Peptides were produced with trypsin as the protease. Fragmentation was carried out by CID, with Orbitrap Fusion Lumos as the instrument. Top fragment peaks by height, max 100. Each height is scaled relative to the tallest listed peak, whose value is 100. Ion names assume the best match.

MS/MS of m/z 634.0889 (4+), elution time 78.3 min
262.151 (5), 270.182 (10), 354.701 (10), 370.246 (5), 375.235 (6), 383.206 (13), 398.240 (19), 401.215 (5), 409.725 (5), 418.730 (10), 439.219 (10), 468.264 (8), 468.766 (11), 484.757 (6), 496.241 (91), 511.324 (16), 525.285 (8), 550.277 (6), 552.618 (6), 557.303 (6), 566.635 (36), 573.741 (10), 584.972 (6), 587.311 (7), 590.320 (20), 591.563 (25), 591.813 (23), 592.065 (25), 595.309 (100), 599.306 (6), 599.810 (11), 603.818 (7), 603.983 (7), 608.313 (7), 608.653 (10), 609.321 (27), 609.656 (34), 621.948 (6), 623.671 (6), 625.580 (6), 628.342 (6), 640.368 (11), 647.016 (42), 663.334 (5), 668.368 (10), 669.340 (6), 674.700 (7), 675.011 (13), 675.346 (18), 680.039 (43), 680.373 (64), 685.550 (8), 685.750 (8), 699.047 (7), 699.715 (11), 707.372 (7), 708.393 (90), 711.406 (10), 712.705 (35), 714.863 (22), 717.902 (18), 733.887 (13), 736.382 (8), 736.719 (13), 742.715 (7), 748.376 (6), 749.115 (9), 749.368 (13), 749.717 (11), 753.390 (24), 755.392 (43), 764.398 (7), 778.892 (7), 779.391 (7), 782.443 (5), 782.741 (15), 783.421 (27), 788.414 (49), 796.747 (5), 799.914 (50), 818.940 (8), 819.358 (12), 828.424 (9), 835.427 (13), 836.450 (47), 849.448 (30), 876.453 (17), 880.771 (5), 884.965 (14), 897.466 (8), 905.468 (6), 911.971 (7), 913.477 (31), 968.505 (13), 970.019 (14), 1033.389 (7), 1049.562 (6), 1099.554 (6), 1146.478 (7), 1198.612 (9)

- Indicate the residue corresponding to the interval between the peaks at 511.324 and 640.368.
  The separation is 129.044, consistent with glutamate (E) at residue mass 129.043.

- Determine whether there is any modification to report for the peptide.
  Negative.

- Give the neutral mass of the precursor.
  2532.326 Da, the result of (m/z minus 1.00728) times 4.

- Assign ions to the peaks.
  {"b3": 270.182, "y6^2": 354.701, "a5": 370.246, "b5": 398.240, "KSAN internal": 401.215, "y7-H2O^2": 409.725, "y7^2": 418.730, "y3": 439.219, "y8^2": 468.264, "y4": 496.241, "b6": 511.324, "y9^2": 525.285, "y23^4": 591.563, "y23^4 M+1": 591.813, "y23^4 M+2": 592.065, "y5": 595.309, "y17^3": 608.313, "y17^3 M+1": 608.653, "b7": 640.368, "y12^2": 668.368, "y19^3": 675.011, "y19^3 M+1": 675.346, "b15^2": 707.372, "y6": 708.393, "b8": 711.406, "y20^3": 712.705, "y13^2": 717.902, "b16-H2O^2": 733.887, "y21^3": 736.382, "y21^3 M+1": 736.719, "y22^3": 755.392, "b9": 782.443, "y14^2": 783.421, "y23^3": 788.414, "b17^2": 799.914, "y15^2": 818.940, "y7": 836.450, "b18^2": 849.448, "y16^2": 876.453, "b10": 897.466, "y17^2": 911.971, "b19^2": 913.477, "b11": 968.505, "b20^2": 970.019, "y9": 1049.562, "b12": 1099.554, "b13": 1198.612}

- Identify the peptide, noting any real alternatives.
  GLVGAIEAADAMVKSANVQLVGYEK
Certainty: secure